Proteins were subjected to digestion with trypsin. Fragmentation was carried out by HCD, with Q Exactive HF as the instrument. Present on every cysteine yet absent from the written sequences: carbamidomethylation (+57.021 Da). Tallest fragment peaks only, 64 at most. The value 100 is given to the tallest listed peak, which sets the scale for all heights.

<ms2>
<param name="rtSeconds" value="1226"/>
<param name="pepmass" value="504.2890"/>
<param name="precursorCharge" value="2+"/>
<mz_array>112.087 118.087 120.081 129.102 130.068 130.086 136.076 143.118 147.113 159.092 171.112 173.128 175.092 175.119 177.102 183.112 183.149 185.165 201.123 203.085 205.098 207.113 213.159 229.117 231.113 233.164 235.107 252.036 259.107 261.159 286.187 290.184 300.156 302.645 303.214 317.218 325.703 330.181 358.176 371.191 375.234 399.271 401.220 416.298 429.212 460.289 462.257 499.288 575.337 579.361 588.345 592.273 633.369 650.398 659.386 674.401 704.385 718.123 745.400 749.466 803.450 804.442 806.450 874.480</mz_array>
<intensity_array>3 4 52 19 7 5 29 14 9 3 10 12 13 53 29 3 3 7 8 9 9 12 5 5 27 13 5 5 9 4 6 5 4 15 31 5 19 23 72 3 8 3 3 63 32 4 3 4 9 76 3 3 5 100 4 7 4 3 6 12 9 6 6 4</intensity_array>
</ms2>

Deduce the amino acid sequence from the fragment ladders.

The precursor has m/z 504.2890 and charge 2+, which gives a neutral mass of 1006.563 Da.

y ladder, read from the C-terminal end, beginning with water plus a proton (19.018):
y1 175.119: +156.101 = R
y2 303.214: +128.095 = K
y3 416.298: +113.084 = L/I
y4 579.361: +163.063 = Y
y5 650.398: +71.037 = A
y6 749.466: +99.068 = V
Taking the last y ion from MH+ leaves 258.10 = possibly E + E

The b series goes from the N-terminus, and its starting value is a proton (1.007):
b2 259.107: +258.100 = possibly E + E
b3 358.176: +99.069 = V
b4 429.212: +71.036 = A
b5 592.273: +163.061 = Y
MH+ less water exceeds the last b ion by 397.29, corresponding to residues left unassigned

What the steps support is [258.100]VAYLKR; they leave the rest open. Leu and Ile weigh the same, so both are written L.

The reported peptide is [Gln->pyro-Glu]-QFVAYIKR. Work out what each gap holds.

Gap 258.100 -> [Gln->pyro-Glu]-QF (258.100)
Whole peptide: calculated 1006.560 Da, measured 1006.563.

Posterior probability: 99%
Fragment ions:
| m/z | ion |
|---|---|
| 112.087 | Imm-R-NH3 |
| 120.081 | Imm-F |
| 136.076 | Imm-Y |
| 143.118 | internal-VA-CO |
| 171.112 | internal-VA |
| 175.119 | y1 |
| 207.113 | internal-AY-CO |
| 231.113 | a2 |
| 235.107 | internal-AY |
| 259.107 | b2 |
| 286.187 | y2-NH3 |
| 290.184 | y4^2 |
| 303.214 | y2 |
| 325.703 | y5^2 |
| 330.181 | a3 |
| 358.176 | b3 |
| 375.234 | y6^2 |
| 399.271 | y3-NH3 |
| 401.220 | a4 |
| 416.298 | y3 |
| 429.212 | b4 |
| 579.361 | y4 |
| 592.273 | b5 |
| 633.369 | y5-NH3 |
| 650.398 | y5 |
| 749.466 | y6 |